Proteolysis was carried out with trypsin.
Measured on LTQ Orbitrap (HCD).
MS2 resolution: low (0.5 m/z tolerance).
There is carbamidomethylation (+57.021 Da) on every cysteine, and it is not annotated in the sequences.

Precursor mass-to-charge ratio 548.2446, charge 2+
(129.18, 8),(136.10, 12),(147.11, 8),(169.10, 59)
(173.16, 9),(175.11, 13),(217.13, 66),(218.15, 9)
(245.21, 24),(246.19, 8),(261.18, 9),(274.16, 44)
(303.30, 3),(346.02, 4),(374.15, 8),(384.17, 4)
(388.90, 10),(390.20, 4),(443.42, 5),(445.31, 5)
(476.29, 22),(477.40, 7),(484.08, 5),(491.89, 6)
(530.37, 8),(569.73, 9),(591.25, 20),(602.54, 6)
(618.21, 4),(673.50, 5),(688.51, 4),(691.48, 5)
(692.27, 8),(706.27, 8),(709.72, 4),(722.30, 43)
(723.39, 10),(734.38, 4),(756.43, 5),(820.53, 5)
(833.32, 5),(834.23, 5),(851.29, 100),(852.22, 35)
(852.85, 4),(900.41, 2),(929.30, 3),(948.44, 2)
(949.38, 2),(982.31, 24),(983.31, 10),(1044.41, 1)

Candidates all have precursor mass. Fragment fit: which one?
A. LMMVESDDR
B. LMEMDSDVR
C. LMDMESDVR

The answer is LMEMDSDVR, option B. Ion matches (b and y): 7 for A, 11 for B and 9 for C.

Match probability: 0.99
Fragment annotation: 175.11 y1, 217.13 a2, 245.21 b2, 274.16 y2, 374.15 b3, 476.29 y4, 477.40 y4 isotope, 491.89 y8++, 591.25 y5, 722.30 y6, 723.39 y6 isotope, 833.32 y7-H2O, 851.29 y7, 852.22 y7 isotope, 982.31 y8, 983.31 y8 isotope